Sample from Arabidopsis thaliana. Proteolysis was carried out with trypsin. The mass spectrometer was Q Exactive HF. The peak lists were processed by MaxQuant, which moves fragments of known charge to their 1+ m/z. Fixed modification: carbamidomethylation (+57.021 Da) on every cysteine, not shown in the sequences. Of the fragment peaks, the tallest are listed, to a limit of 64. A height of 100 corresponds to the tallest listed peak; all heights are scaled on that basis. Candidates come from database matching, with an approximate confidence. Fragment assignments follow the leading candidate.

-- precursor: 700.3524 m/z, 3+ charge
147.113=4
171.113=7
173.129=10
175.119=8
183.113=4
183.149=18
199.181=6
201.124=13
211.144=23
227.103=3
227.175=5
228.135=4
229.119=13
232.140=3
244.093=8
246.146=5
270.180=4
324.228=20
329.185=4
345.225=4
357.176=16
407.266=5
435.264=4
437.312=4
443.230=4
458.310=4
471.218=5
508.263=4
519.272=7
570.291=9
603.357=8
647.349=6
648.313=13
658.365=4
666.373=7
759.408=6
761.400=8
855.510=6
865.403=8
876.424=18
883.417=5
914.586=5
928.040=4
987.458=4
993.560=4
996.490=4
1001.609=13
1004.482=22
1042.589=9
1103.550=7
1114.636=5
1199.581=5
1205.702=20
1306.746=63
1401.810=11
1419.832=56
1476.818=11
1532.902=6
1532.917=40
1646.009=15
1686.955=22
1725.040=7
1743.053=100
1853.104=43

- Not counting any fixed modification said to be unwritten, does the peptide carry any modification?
  No, none to report.

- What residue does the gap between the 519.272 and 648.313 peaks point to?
  The step is 129.041; glutamate (E) has residue mass 129.043 and matches it.

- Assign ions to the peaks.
  1004.482,y8
876.424,y7
648.313,y5
570.291,b6
175.119,y1
865.403,b9-H2O
761.400,y6
171.113,b2
519.272,y4
1103.550,y9
883.417,b9
270.180,b3
996.490,b10
987.458,y8-NH3

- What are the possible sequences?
  VAVDGQPESIVQDIENMVR
How sure: 99%

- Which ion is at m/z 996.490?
  The peak at m/z 996.490 is b10: the first 10 residues (VAVDGQPESI), charge 1+.

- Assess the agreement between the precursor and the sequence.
  Since the calculated m/z is 700.3528, the error works out to -0.5 ppm.

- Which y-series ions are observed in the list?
  y1, y4, y5, y6, y7, y8 and y9.